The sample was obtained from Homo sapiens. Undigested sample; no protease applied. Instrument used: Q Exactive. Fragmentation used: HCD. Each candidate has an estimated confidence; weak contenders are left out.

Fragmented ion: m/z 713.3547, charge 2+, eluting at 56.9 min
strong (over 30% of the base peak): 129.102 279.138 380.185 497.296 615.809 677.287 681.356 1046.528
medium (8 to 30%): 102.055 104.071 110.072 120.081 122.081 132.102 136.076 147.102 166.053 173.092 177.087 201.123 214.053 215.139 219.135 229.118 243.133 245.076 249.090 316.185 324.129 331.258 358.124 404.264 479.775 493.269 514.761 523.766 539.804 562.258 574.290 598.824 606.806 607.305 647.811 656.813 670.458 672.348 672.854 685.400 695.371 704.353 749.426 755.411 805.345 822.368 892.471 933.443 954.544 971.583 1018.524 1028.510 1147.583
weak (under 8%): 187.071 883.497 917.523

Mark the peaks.
132.102 y1 +L | 279.138 y2 +M[Oxidation] | 380.185 y3 +T | 493.269 y4 +L | 749.426 y6 +QK | 562.258 b4 | 677.287 b5 +D | 805.345 b6 +Q | 933.443 b7 +K | 1046.528 b8 +L | 523.766 b8 2+ | 1147.583 b9 +T | 574.290 b9 2+ | 647.811 b10 2+ +M[Oxidation] | 215.139 y2-CH4SO | 316.185 y3-CH4SO | 1028.510 b8-H2O | 514.761 b8-H2O 2+ | 681.356 precursor-CH4SO 2+ | 704.353 precursor-H2O 2+ | 102.055 immonium E | 120.081 immonium F

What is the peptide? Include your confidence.
REFEDQKLTM[Oxidation]L [confident, 99%]